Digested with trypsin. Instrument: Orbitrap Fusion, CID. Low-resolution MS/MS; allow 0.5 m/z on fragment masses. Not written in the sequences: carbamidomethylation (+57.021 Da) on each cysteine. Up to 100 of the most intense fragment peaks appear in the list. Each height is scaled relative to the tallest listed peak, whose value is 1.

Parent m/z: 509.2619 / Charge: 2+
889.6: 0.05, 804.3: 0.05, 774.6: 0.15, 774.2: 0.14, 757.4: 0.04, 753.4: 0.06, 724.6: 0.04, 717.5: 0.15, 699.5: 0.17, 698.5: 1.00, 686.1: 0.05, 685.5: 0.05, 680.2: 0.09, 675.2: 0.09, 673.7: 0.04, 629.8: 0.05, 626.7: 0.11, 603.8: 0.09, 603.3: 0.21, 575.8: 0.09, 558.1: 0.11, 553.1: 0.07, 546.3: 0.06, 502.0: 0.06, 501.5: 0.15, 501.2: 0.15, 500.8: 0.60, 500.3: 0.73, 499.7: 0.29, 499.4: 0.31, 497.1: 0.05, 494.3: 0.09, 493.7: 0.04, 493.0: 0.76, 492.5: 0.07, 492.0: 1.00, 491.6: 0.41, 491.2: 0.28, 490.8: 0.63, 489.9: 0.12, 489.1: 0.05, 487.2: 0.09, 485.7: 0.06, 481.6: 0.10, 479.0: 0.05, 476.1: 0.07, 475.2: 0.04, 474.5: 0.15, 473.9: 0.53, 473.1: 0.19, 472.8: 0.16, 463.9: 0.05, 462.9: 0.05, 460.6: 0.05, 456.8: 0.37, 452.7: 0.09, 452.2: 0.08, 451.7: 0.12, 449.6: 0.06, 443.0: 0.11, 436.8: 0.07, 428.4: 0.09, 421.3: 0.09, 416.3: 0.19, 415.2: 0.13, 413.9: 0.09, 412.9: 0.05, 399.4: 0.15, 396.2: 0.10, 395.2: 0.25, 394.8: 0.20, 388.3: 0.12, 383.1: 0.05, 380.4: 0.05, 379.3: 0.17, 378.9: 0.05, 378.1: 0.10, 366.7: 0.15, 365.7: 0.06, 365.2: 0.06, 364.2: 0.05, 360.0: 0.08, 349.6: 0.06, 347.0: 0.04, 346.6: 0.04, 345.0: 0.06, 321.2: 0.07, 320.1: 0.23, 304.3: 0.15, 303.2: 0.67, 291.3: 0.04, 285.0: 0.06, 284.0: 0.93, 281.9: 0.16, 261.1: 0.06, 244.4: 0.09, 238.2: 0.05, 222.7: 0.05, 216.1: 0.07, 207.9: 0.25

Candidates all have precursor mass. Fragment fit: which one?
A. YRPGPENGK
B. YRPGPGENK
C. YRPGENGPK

Candidate C: YRPGENGPK. How many b and y ions does each candidate match? 4 for A, 7 for B and 10 for C.

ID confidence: probable
Marked peaks:
  303.2 b2-NH3
  320.1 b2
  415.2 y4
  500.3 parent-H2O++
  603.3 b5
  698.5 y7
  699.5 y7 iso1
  717.5 b6
  757.4 b7-NH3
  774.2 b7